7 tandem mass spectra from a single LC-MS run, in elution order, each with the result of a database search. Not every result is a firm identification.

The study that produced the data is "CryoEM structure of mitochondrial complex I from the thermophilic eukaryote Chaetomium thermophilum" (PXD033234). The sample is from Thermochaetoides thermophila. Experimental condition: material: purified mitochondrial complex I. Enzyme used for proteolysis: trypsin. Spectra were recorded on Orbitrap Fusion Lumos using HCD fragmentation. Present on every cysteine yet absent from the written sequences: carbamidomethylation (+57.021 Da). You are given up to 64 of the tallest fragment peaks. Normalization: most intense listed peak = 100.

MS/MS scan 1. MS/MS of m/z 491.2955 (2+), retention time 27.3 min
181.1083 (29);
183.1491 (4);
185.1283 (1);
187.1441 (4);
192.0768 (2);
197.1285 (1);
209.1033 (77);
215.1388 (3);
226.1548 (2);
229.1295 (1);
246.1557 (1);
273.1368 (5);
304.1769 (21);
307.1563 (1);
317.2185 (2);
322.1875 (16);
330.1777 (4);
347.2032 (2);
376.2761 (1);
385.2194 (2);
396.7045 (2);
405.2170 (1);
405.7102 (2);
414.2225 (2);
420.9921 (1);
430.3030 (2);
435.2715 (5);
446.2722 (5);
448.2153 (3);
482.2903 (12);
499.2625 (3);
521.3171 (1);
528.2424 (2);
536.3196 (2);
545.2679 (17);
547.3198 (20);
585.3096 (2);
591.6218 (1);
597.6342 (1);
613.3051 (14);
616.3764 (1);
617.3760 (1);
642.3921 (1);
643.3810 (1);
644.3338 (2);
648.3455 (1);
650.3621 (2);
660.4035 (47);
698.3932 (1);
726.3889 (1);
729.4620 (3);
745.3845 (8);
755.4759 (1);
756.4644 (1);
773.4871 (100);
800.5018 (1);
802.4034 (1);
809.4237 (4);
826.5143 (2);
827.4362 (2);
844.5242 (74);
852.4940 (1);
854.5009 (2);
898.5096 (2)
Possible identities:
  HAILTVTAR, 0.99
Bond coverage: 7 of 8; Precursor neutral mass: 980.576 Da
Ions assigned:
181.1083 (29) a2;
183.1491 (4) unassigned;
185.1283 (1) int. AI;
187.1441 (4) int. LT-CO;
192.0768 (2) unassigned;
197.1285 (1) int. LT-H2O;
209.1033 (77) b2;
215.1388 (3) int. LT;
226.1548 (2) unassigned;
229.1295 (1) y2-NH3;
246.1557 (1) y2;
273.1368 (5) unassigned;
304.1769 (21) b3-H2O;
307.1563 (1) unassigned;
317.2185 (2) unassigned;
322.1875 (16) b3;
330.1777 (4) y3-NH3;
347.2032 (2) y3;
376.2761 (1) unassigned;
385.2194 (2) unassigned;
396.7045 (2) unassigned;
405.2170 (1) unassigned;
405.7102 (2) unassigned;
414.2225 (2) unassigned;
420.9921 (1) unassigned;
430.3030 (2) unassigned;
435.2715 (5) b4;
446.2722 (5) y4;
448.2153 (3) unassigned;
482.2903 (12) parent-H2O^2;
499.2625 (3) unassigned;
521.3171 (1) unassigned;
528.2424 (2) unassigned;
536.3196 (2) b5;
545.2679 (17) unassigned;
547.3198 (20) y5;
585.3096 (2) unassigned;
591.6218 (1) unassigned;
597.6342 (1) unassigned;
613.3051 (14) unassigned;
616.3764 (1) unassigned;
617.3760 (1) b6-H2O;
642.3921 (1) y6-H2O;
643.3810 (1) y6-NH3;
644.3338 (2) unassigned;
648.3455 (1) unassigned;
650.3621 (2) unassigned;
660.4035 (47) y6;
698.3932 (1) unassigned;
726.3889 (1) unassigned;
729.4620 (3) unassigned;
745.3845 (8) unassigned;
755.4759 (1) y7-H2O;
756.4644 (1) y7-NH3;
773.4871 (100) y7;
800.5018 (1) unassigned;
802.4034 (1) unassigned;
809.4237 (4) unassigned;
826.5143 (2) y8-H2O;
827.4362 (2) unassigned;
844.5242 (74) y8;
852.4940 (1) unassigned;
854.5009 (2) unassigned;
898.5096 (2) unassigned

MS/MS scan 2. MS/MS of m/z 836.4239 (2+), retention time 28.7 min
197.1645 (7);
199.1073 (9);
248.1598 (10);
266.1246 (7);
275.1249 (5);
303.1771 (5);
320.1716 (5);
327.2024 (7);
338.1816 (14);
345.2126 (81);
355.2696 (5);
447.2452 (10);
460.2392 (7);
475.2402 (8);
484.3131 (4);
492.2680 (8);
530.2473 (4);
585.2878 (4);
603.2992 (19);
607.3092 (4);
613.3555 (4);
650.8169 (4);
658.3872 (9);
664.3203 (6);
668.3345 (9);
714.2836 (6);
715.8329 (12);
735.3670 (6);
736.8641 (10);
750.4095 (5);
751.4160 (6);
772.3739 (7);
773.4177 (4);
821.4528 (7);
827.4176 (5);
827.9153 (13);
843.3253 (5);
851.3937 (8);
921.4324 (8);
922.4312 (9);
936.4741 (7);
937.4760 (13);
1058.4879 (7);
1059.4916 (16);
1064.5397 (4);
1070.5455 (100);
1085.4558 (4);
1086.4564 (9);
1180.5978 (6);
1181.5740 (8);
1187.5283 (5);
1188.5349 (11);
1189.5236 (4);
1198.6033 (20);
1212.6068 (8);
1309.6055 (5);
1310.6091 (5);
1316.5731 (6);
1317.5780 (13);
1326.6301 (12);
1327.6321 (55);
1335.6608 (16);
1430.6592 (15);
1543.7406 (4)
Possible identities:
  KLLEEHADQFDPTK selected as M+1, 0.99
Bond coverage: 10 of 13; Precursor neutral mass: 1670.833 Da (M+1 peak)
Ions assigned:
197.1645 (7) unassigned;
199.1073 (9) unassigned;
248.1598 (10) y2;
266.1246 (7) unassigned;
275.1249 (5) unassigned;
303.1771 (5) unassigned;
320.1716 (5) unassigned;
327.2024 (7) y3-H2O;
338.1816 (14) unassigned;
345.2126 (81) y3;
355.2696 (5) b3;
447.2452 (10) unassigned;
460.2392 (7) y4;
475.2402 (8) unassigned;
484.3131 (4) b4;
492.2680 (8) unassigned;
530.2473 (4) unassigned;
585.2878 (4) unassigned;
603.2992 (19) unassigned;
607.3092 (4) y5;
613.3555 (4) b5;
650.8169 (4) unassigned;
658.3872 (9) unassigned;
664.3203 (6) unassigned;
668.3345 (9) unassigned;
714.2836 (6) unassigned;
715.8329 (12) unassigned;
735.3670 (6) y6;
736.8641 (10) unassigned;
750.4095 (5) b6;
751.4160 (6) b6 iso1;
772.3739 (7) unassigned;
773.4177 (4) unassigned;
821.4528 (7) b7;
827.4176 (5) parent-NH3^2;
827.9153 (13) parent-NH3^2 iso1;
843.3253 (5) unassigned;
851.3937 (8) unassigned;
921.4324 (8) y8;
922.4312 (9) y8 iso1;
936.4741 (7) b8;
937.4760 (13) b8 iso1;
1058.4879 (7) y9;
1059.4916 (16) y9 iso1;
1064.5397 (4) b9;
1070.5455 (100) unassigned;
1085.4558 (4) unassigned;
1086.4564 (9) unassigned;
1180.5978 (6) unassigned;
1181.5740 (8) unassigned;
1187.5283 (5) y10;
1188.5349 (11) y10 iso1;
1189.5236 (4) unassigned;
1198.6033 (20) unassigned;
1212.6068 (8) unassigned;
1309.6055 (5) b11-NH3;
1310.6091 (5) b11-NH3 iso1;
1316.5731 (6) y11;
1317.5780 (13) y11 iso1;
1326.6301 (12) b11;
1327.6321 (55) b11 iso1;
1335.6608 (16) unassigned;
1430.6592 (15) unassigned;
1543.7406 (4) unassigned

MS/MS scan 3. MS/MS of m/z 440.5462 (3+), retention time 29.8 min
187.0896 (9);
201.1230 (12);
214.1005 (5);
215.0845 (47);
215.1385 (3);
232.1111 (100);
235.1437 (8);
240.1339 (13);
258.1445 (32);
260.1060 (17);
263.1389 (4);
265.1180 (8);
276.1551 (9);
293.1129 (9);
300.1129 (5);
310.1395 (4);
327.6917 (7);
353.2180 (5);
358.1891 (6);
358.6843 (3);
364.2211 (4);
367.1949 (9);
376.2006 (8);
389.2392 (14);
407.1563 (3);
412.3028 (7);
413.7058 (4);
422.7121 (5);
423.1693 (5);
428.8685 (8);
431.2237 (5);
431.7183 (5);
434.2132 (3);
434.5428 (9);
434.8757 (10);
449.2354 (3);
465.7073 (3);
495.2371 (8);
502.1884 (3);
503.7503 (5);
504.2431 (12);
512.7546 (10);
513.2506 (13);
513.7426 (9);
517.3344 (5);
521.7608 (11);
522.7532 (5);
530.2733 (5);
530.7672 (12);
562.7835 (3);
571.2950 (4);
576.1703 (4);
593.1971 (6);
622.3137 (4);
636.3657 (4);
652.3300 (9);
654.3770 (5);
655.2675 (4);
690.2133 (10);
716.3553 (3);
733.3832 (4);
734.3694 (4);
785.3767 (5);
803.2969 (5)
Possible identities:
  CVYENLKLEK, carrying an aluminium ion in place of three protons (+23.958 Da) at an undetermined site, 0.90
Precursor neutral mass: 1318.617 Da
Ions assigned:
187.0896 (9) unassigned;
201.1230 (12) unassigned;
214.1005 (5) unassigned;
215.0845 (47) unassigned;
215.1385 (3) unassigned;
232.1111 (100) a2;
235.1437 (8) int. VY-CO;
240.1339 (13) unassigned;
258.1445 (32) y2-H2O;
260.1060 (17) b2;
263.1389 (4) int. VY;
265.1180 (8) unassigned;
276.1551 (9) y2;
293.1129 (9) unassigned;
300.1129 (5) unassigned;
310.1395 (4) unassigned;
327.6917 (7) unassigned;
353.2180 (5) unassigned;
358.1891 (6) unassigned;
358.6843 (3) unassigned;
364.2211 (4) y6-NH3^2;
367.1949 (9) unassigned;
376.2006 (8) unassigned;
389.2392 (14) y3;
407.1563 (3) unassigned;
412.3028 (7) unassigned;
413.7058 (4) unassigned;
422.7121 (5) unassigned;
423.1693 (5) b3;
428.8685 (8) unassigned;
431.2237 (5) unassigned;
431.7183 (5) unassigned;
434.2132 (3) unassigned;
434.5428 (9) parent-H2O^3;
434.8757 (10) parent-H2O^3 iso1;
449.2354 (3) y7^2;
465.7073 (3) unassigned;
495.2371 (8) unassigned;
502.1884 (3) unassigned;
503.7503 (5) unassigned;
504.2431 (12) unassigned;
512.7546 (10) unassigned;
513.2506 (13) unassigned;
513.7426 (9) unassigned;
517.3344 (5) y4;
521.7608 (11) y8-H2O^2;
522.7532 (5) unassigned;
530.2733 (5) unassigned;
530.7672 (12) y8^2;
562.7835 (3) unassigned;
571.2950 (4) y9-H2O^2;
576.1703 (4) b4;
593.1971 (6) unassigned;
622.3137 (4) unassigned;
636.3657 (4) unassigned;
652.3300 (9) unassigned;
654.3770 (5) unassigned;
655.2675 (4) unassigned;
690.2133 (10) b5;
716.3553 (3) unassigned;
733.3832 (4) unassigned;
734.3694 (4) unassigned;
785.3767 (5) unassigned;
803.2969 (5) b6

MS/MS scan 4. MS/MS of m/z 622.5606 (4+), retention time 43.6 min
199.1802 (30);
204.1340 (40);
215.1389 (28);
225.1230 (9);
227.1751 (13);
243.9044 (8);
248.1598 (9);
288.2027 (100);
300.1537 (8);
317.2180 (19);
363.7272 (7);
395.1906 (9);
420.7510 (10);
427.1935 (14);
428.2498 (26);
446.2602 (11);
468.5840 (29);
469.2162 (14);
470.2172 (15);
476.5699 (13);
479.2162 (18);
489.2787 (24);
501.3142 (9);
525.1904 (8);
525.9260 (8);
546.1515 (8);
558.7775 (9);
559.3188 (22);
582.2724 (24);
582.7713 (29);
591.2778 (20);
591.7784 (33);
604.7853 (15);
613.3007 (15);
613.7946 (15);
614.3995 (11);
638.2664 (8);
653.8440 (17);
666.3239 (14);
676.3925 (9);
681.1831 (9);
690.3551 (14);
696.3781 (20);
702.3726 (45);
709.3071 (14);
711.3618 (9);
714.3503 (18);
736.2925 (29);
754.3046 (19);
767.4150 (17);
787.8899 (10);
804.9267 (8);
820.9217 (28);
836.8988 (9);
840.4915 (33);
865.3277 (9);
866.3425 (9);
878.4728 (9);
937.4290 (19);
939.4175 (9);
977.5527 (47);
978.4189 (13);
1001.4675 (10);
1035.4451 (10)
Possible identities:
  LGSENLALDFPGGSQPLAHGVDIR and an aluminium ion in place of three protons (+23.958 Da), position not fixed by the fragments, 0.40
Precursor neutral mass: 2486.213 Da
Ions assigned:
199.1802 (30) unassigned;
204.1340 (40) unassigned;
215.1389 (28) unassigned;
225.1230 (9) unassigned;
227.1751 (13) unassigned;
243.9044 (8) unassigned;
248.1598 (9) unassigned;
288.2027 (100) y2;
300.1537 (8) int. ALD;
317.2180 (19) unassigned;
363.7272 (7) unassigned;
395.1906 (9) unassigned;
420.7510 (10) unassigned;
427.1935 (14) int. PGGSQ;
428.2498 (26) unassigned;
446.2602 (11) unassigned;
468.5840 (29) y14^3;
469.2162 (14) unassigned;
470.2172 (15) unassigned;
476.5699 (13) unassigned;
479.2162 (18) unassigned;
489.2787 (24) y9^2;
501.3142 (9) unassigned;
525.1904 (8) b5;
525.9260 (8) unassigned;
546.1515 (8) unassigned;
558.7775 (9) unassigned;
559.3188 (22) y5;
582.2724 (24) unassigned;
582.7713 (29) unassigned;
591.2778 (20) unassigned;
591.7784 (33) unassigned;
604.7853 (15) unassigned;
613.3007 (15) unassigned;
613.7946 (15) unassigned;
614.3995 (11) unassigned;
638.2664 (8) b6;
653.8440 (17) y13^2;
666.3239 (14) unassigned;
676.3925 (9) unassigned;
681.1831 (9) unassigned;
690.3551 (14) unassigned;
696.3781 (20) y6;
702.3726 (45) y14^2;
709.3071 (14) b7;
711.3618 (9) unassigned;
714.3503 (18) unassigned;
736.2925 (29) unassigned;
754.3046 (19) unassigned;
767.4150 (17) y7;
787.8899 (10) unassigned;
804.9267 (8) unassigned;
820.9217 (28) unassigned;
836.8988 (9) unassigned;
840.4915 (33) unassigned;
865.3277 (9) unassigned;
866.3425 (9) unassigned;
878.4728 (9) unassigned;
937.4290 (19) unassigned;
939.4175 (9) unassigned;
977.5527 (47) y9;
978.4189 (13) unassigned;
1001.4675 (10) unassigned;
1035.4451 (10) unassigned

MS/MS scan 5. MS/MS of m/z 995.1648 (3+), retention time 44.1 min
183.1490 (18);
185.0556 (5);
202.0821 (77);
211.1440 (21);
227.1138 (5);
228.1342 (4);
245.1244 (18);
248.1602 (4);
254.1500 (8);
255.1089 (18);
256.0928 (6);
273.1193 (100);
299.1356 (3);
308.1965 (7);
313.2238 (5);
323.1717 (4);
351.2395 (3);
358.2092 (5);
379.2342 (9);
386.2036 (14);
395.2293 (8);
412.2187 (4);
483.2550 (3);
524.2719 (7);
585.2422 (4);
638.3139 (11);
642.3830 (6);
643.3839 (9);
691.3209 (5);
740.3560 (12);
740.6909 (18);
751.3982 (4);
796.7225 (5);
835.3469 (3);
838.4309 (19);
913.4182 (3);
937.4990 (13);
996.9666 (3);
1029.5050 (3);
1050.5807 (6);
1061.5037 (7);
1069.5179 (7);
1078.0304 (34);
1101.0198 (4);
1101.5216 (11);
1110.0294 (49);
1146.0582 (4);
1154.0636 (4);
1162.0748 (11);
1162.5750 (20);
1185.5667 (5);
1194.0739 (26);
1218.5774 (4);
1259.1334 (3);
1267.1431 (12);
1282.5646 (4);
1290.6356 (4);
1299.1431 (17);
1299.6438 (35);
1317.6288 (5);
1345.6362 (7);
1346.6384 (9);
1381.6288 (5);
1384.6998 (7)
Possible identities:
  NSAIPLPAPPQM(+15.99)NNHGNYIVSLNEFTK selected as M+1, 0.98
Bond coverage: 16 of 26; Precursor neutral mass: 2982.473 Da (M+1 peak)
Ions assigned:
183.1490 (18) int. IP-CO;
185.0556 (5) b2-NH3;
202.0821 (77) b2;
211.1440 (21) int. IP;
227.1138 (5) unassigned;
228.1342 (4) int. LN;
245.1244 (18) a3;
248.1602 (4) y2;
254.1500 (8) unassigned;
255.1089 (18) b3-H2O;
256.0928 (6) b3-NH3;
273.1193 (100) b3;
299.1356 (3) unassigned;
308.1965 (7) int. PLP;
313.2238 (5) unassigned;
323.1717 (4) int. PPQ;
351.2395 (3) unassigned;
358.2092 (5) a4;
379.2342 (9) int. PLPA;
386.2036 (14) b4;
395.2293 (8) y3;
412.2187 (4) unassigned;
483.2550 (3) b5;
524.2719 (7) y4;
585.2422 (4) unassigned;
638.3139 (11) y5;
642.3830 (6) unassigned;
643.3839 (9) unassigned;
691.3209 (5) unassigned;
740.3560 (12) unassigned;
740.6909 (18) unassigned;
751.3982 (4) y6;
796.7225 (5) unassigned;
835.3469 (3) unassigned;
838.4309 (19) y7;
913.4182 (3) unassigned;
937.4990 (13) y8;
996.9666 (3) unassigned;
1029.5050 (3) y18-CH4SO^2;
1050.5807 (6) y9;
1061.5037 (7) y18^2;
1069.5179 (7) unassigned;
1078.0304 (34) y19-CH4SO^2;
1101.0198 (4) y19-H2O^2;
1101.5216 (11) y19-NH3^2;
1110.0294 (49) y19^2;
1146.0582 (4) unassigned;
1154.0636 (4) unassigned;
1162.0748 (11) y21-CH4SO^2;
1162.5750 (20) y21-CH4SO^2 iso1;
1185.5667 (5) y21-NH3^2;
1194.0739 (26) y21^2;
1218.5774 (4) unassigned;
1259.1334 (3) unassigned;
1267.1431 (12) y23-CH4SO^2;
1282.5646 (4) unassigned;
1290.6356 (4) y23-NH3^2;
1299.1431 (17) y23^2;
1299.6438 (35) y23^2 iso1;
1317.6288 (5) unassigned;
1345.6362 (7) unassigned;
1346.6384 (9) unassigned;
1381.6288 (5) unassigned;
1384.6998 (7) y12

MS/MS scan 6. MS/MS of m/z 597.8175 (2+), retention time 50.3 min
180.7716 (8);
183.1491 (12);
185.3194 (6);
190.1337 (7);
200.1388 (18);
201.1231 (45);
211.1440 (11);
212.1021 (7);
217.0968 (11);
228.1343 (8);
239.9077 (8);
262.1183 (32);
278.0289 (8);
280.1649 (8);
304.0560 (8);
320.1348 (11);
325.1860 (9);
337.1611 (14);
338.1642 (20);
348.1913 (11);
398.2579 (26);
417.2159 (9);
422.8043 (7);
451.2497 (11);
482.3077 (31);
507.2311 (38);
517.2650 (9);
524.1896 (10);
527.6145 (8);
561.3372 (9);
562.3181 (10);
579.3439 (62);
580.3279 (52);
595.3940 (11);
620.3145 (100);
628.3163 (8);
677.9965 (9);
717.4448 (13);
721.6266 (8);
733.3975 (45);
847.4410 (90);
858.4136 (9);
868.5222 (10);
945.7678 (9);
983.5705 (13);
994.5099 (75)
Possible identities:
  SLFNILNW(+31.99)R, 0.85
Bond coverage: 5 of 8; Precursor neutral mass: 1193.620 Da
Ions assigned:
180.7716 (8) unassigned;
183.1491 (12) unassigned;
185.3194 (6) unassigned;
190.1337 (7) unassigned;
200.1388 (18) int. NI-CO;
201.1231 (45) b2;
211.1440 (11) unassigned;
212.1021 (7) unassigned;
217.0968 (11) unassigned;
228.1343 (8) int. NI;
239.9077 (8) unassigned;
262.1183 (32) int. FN;
278.0289 (8) unassigned;
280.1649 (8) unassigned;
304.0560 (8) unassigned;
320.1348 (11) unassigned;
325.1860 (9) unassigned;
337.1611 (14) unassigned;
338.1642 (20) unassigned;
348.1913 (11) b3;
398.2579 (26) unassigned;
417.2159 (9) unassigned;
422.8043 (7) unassigned;
451.2497 (11) unassigned;
482.3077 (31) unassigned;
507.2311 (38) y3;
517.2650 (9) unassigned;
524.1896 (10) unassigned;
527.6145 (8) unassigned;
561.3372 (9) unassigned;
562.3181 (10) unassigned;
579.3439 (62) unassigned;
580.3279 (52) unassigned;
595.3940 (11) unassigned;
620.3145 (100) y4;
628.3163 (8) unassigned;
677.9965 (9) unassigned;
717.4448 (13) unassigned;
721.6266 (8) unassigned;
733.3975 (45) y5;
847.4410 (90) y6;
858.4136 (9) unassigned;
868.5222 (10) unassigned;
945.7678 (9) unassigned;
983.5705 (13) unassigned;
994.5099 (75) y7

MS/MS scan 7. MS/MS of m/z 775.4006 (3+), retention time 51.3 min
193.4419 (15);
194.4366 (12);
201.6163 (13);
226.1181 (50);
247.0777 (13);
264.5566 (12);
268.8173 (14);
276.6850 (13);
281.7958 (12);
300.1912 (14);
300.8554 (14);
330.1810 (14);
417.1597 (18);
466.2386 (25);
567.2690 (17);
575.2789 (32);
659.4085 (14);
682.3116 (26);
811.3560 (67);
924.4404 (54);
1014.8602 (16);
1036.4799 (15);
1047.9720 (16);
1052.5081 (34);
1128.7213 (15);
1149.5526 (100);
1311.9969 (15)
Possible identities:
  LFSIVVVDSDVPQIETDSFGR selected as M+1, 0.90
Bond coverage: 7 of 20; Precursor neutral mass: 2323.180 Da (M+1 peak)
Ions assigned:
193.4419 (15) unassigned;
194.4366 (12) unassigned;
201.6163 (13) unassigned;
226.1181 (50) int. PQ;
247.0777 (13) unassigned;
264.5566 (12) unassigned;
268.8173 (14) unassigned;
276.6850 (13) unassigned;
281.7958 (12) unassigned;
300.1912 (14) int. SIV;
300.8554 (14) unassigned;
330.1810 (14) b3-H2O;
417.1597 (18) int. VDSD;
466.2386 (25) y4;
567.2690 (17) unassigned;
575.2789 (32) y10^2;
659.4085 (14) b6;
682.3116 (26) y6;
811.3560 (67) y7;
924.4404 (54) y8;
1014.8602 (16) unassigned;
1036.4799 (15) unassigned;
1047.9720 (16) unassigned;
1052.5081 (34) y9;
1128.7213 (15) unassigned;
1149.5526 (100) y10;
1311.9969 (15) unassigned